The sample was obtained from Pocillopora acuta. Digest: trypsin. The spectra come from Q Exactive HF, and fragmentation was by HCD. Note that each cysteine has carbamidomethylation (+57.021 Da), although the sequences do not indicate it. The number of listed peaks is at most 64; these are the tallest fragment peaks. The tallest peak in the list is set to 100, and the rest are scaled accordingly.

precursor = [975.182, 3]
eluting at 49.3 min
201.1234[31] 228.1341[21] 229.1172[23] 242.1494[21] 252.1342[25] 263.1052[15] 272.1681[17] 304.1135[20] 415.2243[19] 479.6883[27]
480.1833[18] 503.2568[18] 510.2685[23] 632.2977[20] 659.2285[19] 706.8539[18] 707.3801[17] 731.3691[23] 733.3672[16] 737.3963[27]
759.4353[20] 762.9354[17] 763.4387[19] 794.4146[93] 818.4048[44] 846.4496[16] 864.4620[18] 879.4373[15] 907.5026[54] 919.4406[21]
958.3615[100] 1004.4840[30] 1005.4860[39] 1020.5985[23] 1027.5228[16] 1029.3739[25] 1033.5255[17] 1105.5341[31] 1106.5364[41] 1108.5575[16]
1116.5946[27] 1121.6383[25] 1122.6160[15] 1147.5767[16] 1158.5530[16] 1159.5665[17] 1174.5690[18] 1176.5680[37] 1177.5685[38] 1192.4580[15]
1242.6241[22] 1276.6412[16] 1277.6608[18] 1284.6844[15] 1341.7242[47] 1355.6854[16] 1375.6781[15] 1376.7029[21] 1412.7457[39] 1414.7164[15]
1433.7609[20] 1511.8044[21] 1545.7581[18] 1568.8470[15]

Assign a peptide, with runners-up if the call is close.
HSLATPLGSYSQLGVAGYTLLGGTGFLSR
Probability: 99%

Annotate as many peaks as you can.
- int. GVA, 228.13
- b5, 510.27
- b14 2+, 706.85
- y7, 737.40
- y8, 794.41
- b9-H2O, 846.45
- b9, 864.46
- y9, 907.50
- y10, 1020.60
- b10, 1027.52
- y11, 1121.64
- b12, 1242.62
- y12, 1284.68
- y13, 1341.72
- b13, 1355.69
- y14, 1412.75
- b15, 1511.80
- y16, 1568.85

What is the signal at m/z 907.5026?
That peak, m/z 907.5026, is y9: the last 9 residues (LGGTGFLSR), charge 1+.

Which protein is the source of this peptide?
FAD-binding PCMH-type domain-containing protein (pdam_00022287, A0A3M6UDC6, Pocillopora damicornis), residues 104 to 132 (not unique: other genes encoding it, 1).

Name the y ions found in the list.
y7, y8, y9, y10, y11, y12, y13, y14 and y16.

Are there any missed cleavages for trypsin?
No, none.